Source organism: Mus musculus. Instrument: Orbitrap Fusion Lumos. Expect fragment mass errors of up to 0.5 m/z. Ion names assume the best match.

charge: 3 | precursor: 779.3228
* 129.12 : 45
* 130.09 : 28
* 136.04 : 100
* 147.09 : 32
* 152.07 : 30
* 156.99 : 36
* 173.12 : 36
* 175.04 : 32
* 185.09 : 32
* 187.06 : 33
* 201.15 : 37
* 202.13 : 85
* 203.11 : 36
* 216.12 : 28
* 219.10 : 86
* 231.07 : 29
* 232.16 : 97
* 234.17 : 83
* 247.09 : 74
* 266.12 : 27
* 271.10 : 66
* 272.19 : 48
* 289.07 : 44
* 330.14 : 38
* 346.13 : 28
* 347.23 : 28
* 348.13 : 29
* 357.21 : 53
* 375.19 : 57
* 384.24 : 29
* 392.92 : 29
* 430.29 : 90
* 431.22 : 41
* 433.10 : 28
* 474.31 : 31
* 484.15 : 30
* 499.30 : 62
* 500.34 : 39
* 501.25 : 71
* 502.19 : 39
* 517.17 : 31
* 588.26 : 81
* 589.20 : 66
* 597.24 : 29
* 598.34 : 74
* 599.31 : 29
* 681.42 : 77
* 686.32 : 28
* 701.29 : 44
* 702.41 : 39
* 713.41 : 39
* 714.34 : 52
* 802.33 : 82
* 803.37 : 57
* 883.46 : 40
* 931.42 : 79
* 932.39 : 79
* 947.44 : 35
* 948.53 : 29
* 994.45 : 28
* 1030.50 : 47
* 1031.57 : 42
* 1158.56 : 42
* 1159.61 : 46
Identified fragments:
129.12 → y1-H2O
147.09 → y1
202.13 → b2
216.12 → y2-H2O or y4++
234.17 → y2
289.07 → b3
384.24 → b4-H2O
430.29 → y4
499.30 → y5-H3PO4 or b5-H2O
517.17 → b5
597.24 → y5
598.34 → y6-H3PO4
599.31 → y6-H3PO4 isotope
713.41 → y7-H3PO4
947.44 → y9-H3PO4
Suggested sequence: SNSLDDSTEDVQSM[Oxidation]DVS[Phospho]PVSK - near certain
Elemental formula: C89H147N24O45PS
Backbone bonds with an ion: 7 of 20
Protein's organism: Mus musculus
Neutral mass: 2334.947 Da
Order taken from the database: S1-N2, L4-D5, D6-V16, P18-V19